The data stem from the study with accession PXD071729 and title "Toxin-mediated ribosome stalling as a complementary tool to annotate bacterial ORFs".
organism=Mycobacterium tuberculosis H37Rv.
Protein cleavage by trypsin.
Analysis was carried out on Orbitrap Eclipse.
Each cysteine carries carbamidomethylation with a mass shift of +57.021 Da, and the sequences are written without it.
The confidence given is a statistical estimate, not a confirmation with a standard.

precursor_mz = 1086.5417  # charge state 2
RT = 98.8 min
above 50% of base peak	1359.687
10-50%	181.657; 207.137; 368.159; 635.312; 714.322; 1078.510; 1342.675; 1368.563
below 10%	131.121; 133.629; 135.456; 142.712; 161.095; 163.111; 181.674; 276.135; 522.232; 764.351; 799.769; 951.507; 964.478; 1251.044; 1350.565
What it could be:
1) YFGAAGFVPLANTVEGTQSSR | 90%
Modified residues: none; Molecular formula: C97H146N26O31; Matched intensity: 58%; Source protein: Possible monooxygenase (Rv3618, I6X7W8)
Fragment annotation:
276.135 → internal FGA
368.159 → b3
635.312 → y6
714.322 → b7
764.351 → y7
964.478 → y9
1078.510 → y10
1342.675 → y13-NH3
1359.687 → y13